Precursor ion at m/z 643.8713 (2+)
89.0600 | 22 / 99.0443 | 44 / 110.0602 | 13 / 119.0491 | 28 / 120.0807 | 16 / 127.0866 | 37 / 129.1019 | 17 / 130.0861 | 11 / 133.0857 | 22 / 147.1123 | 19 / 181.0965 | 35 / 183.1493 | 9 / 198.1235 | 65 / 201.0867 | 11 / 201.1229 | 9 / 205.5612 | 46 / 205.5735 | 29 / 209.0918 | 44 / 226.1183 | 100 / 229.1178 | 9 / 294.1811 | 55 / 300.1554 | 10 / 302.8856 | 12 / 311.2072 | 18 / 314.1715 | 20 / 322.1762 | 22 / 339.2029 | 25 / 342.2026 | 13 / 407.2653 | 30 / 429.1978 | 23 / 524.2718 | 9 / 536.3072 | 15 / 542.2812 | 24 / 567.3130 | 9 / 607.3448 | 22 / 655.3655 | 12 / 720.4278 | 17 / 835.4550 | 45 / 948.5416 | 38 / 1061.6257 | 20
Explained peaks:
120.0807 → imm F
127.0866 → a1
129.1019 → y1-18
130.0861 → y1-17
147.1123 → y1
198.1235 → a2
201.0867 → internal-AE
201.1229 → internal-LD-28
209.0918 → b2-17
226.1183 → b2
229.1178 → internal-LD
294.1811 → y2
300.1554 → internal-DIA
311.2072 → a3
314.1715 → internal-IAE
322.1762 → b3-17
339.2029 → b3
342.2026 → internal-LLD
407.2653 → y3
429.1978 → internal-DIAE
536.3072 → y4
567.3130 → b5
607.3448 → y5
720.4278 → y6
835.4550 → y7
948.5416 → y8
1061.6257 → y9
Candidates, best first: {"[Delta:H(2)C(2)]-QALLDIAELFK": "75%"}

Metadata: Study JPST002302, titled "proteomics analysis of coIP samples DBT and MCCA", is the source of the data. The sample was taken from Mus musculus. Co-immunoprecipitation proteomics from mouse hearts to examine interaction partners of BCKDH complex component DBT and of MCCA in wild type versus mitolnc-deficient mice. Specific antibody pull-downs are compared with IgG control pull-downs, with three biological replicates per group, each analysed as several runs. Sample conditions: genotype: wild type; treatment: IgG control pull-down. Digested with trypsin. Note that the data were acquired on Q Exactive with HCD fragmentation.